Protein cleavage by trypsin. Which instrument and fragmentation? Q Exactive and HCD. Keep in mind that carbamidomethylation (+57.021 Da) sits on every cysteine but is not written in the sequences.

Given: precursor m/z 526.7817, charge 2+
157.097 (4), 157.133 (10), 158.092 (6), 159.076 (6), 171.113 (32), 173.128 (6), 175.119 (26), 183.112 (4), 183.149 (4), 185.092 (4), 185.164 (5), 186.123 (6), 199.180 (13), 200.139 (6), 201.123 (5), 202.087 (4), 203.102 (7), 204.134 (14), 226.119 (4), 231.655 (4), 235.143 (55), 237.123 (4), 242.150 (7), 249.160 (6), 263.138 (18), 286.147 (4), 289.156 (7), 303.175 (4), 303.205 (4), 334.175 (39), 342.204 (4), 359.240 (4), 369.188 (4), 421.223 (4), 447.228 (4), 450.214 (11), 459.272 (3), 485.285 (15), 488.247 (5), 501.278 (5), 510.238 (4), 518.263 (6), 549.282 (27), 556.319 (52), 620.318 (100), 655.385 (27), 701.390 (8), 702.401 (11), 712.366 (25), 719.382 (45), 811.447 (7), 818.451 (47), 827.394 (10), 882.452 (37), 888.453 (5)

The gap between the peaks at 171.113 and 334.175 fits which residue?
Between the peaks lies a gap of 163.062, matching tyrosine (Y), for which the residue mass is 163.063.

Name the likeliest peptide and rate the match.
AVYVAVM[Oxidation]QR, firm, 99%

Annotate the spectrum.
y1-NH3 158.092
b2 171.113
y1 175.119
VY-CO internal 235.143
VY internal 263.138
y2-NH3 286.147
y2 303.175
b3 334.175
y3 450.214
y4-CH4SO 485.285
parent-NH3++ 518.263
y4 549.282
y5-CH4SO 556.319
y5 620.318
y6-CH4SO 655.385
y6 719.382
y7-CH4SO 818.451
y7 882.452

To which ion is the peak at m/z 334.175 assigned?
The peak at m/z 334.175 belongs to b3, i.e. the first 3 residues (AVY), charge 1+.

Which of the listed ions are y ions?
y1, y2, y3, y4, y5, y6 and y7.

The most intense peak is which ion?
m/z 620.318 corresponds to y5, i.e. the last 5 residues (AVMQR), charge 1+.

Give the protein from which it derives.
Aminopeptidase (LOC104247919, A0A1U7YUA0, Nicotiana sylvestris), residues 704 to 712; the same sequence is also encoded elsewhere (other genes: 2).